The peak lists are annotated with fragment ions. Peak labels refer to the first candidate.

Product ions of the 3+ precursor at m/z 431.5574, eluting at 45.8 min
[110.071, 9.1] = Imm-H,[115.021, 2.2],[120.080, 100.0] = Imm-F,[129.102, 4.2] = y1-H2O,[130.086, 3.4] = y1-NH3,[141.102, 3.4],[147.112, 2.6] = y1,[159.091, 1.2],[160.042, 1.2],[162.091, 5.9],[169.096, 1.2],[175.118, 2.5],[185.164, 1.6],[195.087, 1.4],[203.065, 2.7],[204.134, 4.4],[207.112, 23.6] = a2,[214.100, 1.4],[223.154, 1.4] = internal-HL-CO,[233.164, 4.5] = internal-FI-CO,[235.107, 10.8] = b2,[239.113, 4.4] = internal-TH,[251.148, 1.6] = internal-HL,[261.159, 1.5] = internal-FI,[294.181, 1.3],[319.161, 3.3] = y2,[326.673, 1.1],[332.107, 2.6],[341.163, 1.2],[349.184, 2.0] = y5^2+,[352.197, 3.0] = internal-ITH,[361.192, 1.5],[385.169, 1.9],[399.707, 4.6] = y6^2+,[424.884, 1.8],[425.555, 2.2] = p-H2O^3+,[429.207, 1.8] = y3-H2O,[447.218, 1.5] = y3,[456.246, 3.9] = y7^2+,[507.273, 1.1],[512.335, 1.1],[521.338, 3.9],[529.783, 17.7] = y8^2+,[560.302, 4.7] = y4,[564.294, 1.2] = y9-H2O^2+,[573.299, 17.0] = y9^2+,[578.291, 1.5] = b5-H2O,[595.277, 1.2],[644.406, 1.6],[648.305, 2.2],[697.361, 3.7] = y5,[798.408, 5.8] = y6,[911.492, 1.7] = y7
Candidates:
1. FSFITHLQD[Carbamidomethyl]K | 0.75
Neutral mass: 1291.650 Da

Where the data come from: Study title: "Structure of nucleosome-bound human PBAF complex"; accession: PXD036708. Sample origin: Homo sapiens. Structural study of the recombinant 13-subunit human PBAF chromatin remodeling complex bound to an in vitro acetylated nucleosome in the ADP-BeF3 state. Cross-linking mass spectrometry of the PBAF-nucleosome complex supported cryo-EM model building; the three runs are repeat injections of one cross-linked sample. PBAF (expressed in Expi293F cells) mixed 1:1 with acetylated nucleosome plus ADP-BeF3, cross-linked with DSS, acetone precipitated, reduced, alkylated, trypsin digested, C18 desalted; EASY-nLC, Q Exactive DDA, pLink2 analysis. Recorded for this sample: strain: Expi293F; material: purified recombinant PBAF complex bound to acetylated nucleosome; treatment: DSS cross-linking with ADP-BeF3. The digest was prepared with trypsin. Fragmentation: HCD; instrument: Q Exactive.